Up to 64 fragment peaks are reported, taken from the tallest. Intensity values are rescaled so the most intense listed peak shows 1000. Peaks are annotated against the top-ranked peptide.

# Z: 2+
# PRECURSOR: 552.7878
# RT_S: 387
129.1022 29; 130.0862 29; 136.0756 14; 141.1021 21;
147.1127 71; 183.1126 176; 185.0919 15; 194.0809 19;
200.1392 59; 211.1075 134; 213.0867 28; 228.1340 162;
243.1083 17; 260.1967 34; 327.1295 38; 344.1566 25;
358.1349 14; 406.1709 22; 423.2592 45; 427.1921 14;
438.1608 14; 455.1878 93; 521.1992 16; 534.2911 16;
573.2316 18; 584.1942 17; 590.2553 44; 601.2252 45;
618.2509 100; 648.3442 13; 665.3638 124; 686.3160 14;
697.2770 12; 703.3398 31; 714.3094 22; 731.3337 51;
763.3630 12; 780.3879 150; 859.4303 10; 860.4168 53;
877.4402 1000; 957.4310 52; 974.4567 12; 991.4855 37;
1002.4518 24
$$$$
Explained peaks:
ion	m/z
y1+	147.1127
y2+	260.1967
y3+	423.2592
y5+	665.3638
y6+	780.3879
y7+	877.4402
y8+	991.4855
b2+	228.1340
y1-H2O+	129.1022
y1-NH3+	130.0862
y4-NH3+	534.2911
y6-NH3+	763.3630
y7-H2O+	859.4303
y7-NH3+	860.4168
y8-NH3+	974.4567
b2-NH3+	211.1075
a2+	200.1392
int PD-CO	185.0919
int PD	213.0867
int NQ	243.1083
int NPD	327.1295
int DNQ	358.1349
int NQY	406.1709
int PDNQ	455.1878
int DNQY	521.1992
int PDNQY	618.2509
int PDNQYL	731.3337
Imm-Y	136.0756
Plausible peptides:
1. LNPDNQYLK (high)
Chemical formula: C49H77N13O16 | Cleavages seen: 7 of 8 | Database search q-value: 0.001 | Order not shown by the fragments: N5-Q6

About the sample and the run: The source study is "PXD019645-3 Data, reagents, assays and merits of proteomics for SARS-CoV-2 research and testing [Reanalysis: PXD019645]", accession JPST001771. The sample: material: cells. Cleavage enzyme: trypsin. Measured on Orbitrap Fusion Lumos.